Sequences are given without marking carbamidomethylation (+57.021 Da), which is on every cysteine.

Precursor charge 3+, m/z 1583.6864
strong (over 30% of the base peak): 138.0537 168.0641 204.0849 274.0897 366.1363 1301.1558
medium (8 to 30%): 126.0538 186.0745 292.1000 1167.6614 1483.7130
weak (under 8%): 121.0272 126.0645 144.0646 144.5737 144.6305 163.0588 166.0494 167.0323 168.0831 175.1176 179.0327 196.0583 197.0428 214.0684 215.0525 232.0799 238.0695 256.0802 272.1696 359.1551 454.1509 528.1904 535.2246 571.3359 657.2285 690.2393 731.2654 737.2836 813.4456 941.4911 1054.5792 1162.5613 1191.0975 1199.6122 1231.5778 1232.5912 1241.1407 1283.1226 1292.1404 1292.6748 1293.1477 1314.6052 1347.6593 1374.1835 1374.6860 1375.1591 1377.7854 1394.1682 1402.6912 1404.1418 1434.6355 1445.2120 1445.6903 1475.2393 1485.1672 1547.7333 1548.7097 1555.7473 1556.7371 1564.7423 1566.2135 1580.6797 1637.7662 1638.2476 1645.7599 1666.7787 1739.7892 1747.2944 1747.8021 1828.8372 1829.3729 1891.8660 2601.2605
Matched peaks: y1 +R at 175.12; y4 +NMD at 535.22; y6 +SD at 737.28; y11 at 1231.58; b5 at 571.34; b7 +NQ at 813.45; b8 +Q at 941.49; b9 +L at 1054.58; b10 +L at 1167.66; b12 +PL at 1377.79; HexNAc fragment at 138.05; HexNAc fragment at 144.06; HexNAc-2H2O at 168.06; HexNAc-H2O at 186.07; HexNAc at 204.08; NeuAc-H2O at 274.09; NeuAc at 292.10; HexHexNAc at 366.14; Hex2HexNAc at 528.19; HexHexNAcNeuAc at 657.23; Y0++ at 1199.61; Y1++ at 1301.16; Y1+Fuc++ at 1374.18; Y2++ at 1402.69; Y3++ at 1483.71; Y4++ at 1564.74; Y5++ at 1645.76; y11 isotope at 1232.59; Y1+Fuc++ isotope at 1374.69
Top hit: KIESINQQLLPLGN(+2350.83)ISDNMDR
Posterior probability: 90%
Mods: an N-glycan of composition HexNAc4Hex5Fuc1NeuAc2 on N14
Elemental formula: C191H318N36O100S
Calculated monoisotopic mass: 4748.0626 Da
Share of listed intensity explained: 82%
Cleavages seen: 9 of 20
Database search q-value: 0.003
Protein match: Laminin subunit alpha-3 (LAMA3, Q16787)
Position in protein: 2352-2372
Neutral mass: 4748.037 Da

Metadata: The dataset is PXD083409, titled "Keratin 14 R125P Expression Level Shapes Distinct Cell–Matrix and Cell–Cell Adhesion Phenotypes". This sample is of Homo sapiens origin. Experimental condition: material: integrin adhesion complexes from keratinocytes; time: 72 h culture; extract: DTBP-crosslinked integrin adhesion complex isolation, in-gel trypsin digestion. Peptides were generated by digestion with trypsin. Note that the instrument was Q Exactive HF.